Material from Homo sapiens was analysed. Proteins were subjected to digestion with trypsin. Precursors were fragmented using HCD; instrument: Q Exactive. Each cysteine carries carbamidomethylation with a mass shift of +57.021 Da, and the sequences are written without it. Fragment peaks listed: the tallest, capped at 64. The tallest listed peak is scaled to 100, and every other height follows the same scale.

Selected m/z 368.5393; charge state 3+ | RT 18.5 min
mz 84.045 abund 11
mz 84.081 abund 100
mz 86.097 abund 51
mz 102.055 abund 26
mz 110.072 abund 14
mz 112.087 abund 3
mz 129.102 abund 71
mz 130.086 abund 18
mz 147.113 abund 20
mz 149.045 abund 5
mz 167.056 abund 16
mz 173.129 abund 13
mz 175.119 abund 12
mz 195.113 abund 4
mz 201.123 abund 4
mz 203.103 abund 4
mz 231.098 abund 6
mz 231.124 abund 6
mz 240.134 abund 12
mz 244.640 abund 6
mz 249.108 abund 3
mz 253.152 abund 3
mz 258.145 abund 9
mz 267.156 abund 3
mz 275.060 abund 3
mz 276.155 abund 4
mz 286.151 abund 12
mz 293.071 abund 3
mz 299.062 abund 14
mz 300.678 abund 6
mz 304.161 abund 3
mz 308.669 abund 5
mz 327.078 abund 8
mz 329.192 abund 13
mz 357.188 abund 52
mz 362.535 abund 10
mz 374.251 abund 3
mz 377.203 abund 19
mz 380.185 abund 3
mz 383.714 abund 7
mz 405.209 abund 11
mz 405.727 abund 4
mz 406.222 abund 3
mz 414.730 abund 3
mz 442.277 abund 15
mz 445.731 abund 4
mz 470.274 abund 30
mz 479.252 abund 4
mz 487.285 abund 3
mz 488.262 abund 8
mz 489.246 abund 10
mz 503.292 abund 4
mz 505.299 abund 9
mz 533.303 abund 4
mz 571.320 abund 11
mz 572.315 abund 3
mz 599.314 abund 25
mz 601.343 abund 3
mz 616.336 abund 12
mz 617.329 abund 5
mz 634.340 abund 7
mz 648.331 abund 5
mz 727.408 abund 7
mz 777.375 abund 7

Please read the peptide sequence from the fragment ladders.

The precursor appears at m/z 368.5393 with charge 3+; its neutral mass is 1102.596 Da.

y series from the C-terminal end, starting value H2O + H+ (19.018):
y1 147.113: +128.095 = K
y2 276.155: +129.042 = E
y3 377.203: +101.048 = T
y4 505.299: +128.096 = K
y5 634.340: +129.041 = E
Remaining mass between the last y ion and MH+: 469.26 = a stretch that the mass alone does not identify

b ladder, read from the N-terminal end, beginning with a proton (1.007):
b2 286.151: +285.144 = a gap that could be E + R, or V + W
b3 357.188: +71.037 = A
b4 470.274: +113.086 = L/I
b5 599.314: +129.040 = E
b6 727.408: +128.094 = K
(MH+ - H2O) less the final b ion: 358.18 = a stretch that the mass alone does not identify

The steps fix <285.144>ALEKTEK, where a mass stands for residues that they leave open. Each L may be isoleucine.

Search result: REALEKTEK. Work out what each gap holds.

RE weighs 285.144, for the gap of 285.144.
Total: 1102.598 Da calculated, 1102.596 Da from the precursor.

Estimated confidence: 99%
Marked peaks:
- immonium K-NH3, 84.08
- y1-H2O, 129.10
- b3, 357.19
- immonium L/I, 86.10
- b4, 470.27
- immonium E, 102.06
- b5, 599.31
- y1, 147.11
- y3, 377.20
- y1-NH3, 130.09
- a4, 442.28
- a3, 329.19
- b2, 286.15
- immonium E-H2O, 84.05
- a5, 571.32
- precursor-H2O^3+, 362.54
- y4, 505.30
- y2-H2O, 258.15
- y5, 634.34
- b6, 727.41
- y4-NH3^2+, 244.64
- TE internal, 231.10
- y5-H2O^2+, 308.67
- b7-H2O^2+, 405.73
- b8^2+, 479.25
- y2, 276.16
- TE-CO internal, 203.10
- y4-H2O, 487.29
- b7^2+, 414.73
- immonium R-NH3, 112.09
- y4^2+, 253.15
- b7-NH3^2+, 406.22